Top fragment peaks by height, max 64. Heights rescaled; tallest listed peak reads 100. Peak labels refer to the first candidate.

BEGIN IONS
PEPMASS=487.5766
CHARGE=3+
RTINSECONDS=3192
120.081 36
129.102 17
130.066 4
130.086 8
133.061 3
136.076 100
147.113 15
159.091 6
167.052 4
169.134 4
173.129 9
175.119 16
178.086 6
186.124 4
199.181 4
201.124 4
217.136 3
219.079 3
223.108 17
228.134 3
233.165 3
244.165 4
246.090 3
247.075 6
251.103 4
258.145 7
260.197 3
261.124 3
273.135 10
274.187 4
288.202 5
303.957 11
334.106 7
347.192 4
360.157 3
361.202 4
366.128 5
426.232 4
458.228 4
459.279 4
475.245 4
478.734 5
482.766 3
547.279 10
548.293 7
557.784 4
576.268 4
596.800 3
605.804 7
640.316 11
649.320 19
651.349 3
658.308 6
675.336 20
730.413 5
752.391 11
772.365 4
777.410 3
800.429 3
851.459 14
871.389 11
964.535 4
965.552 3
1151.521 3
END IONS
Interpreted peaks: no assignments
Best hit: not identified
Precursor neutral mass: 1459.708 Da

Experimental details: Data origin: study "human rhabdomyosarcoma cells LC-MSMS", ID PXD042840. Derived from Homo sapiens. Sample details: run type: blank. Proteins were digested with trypsin. Mass spectrometer: Q Exactive HF. Fragmentation method: HCD.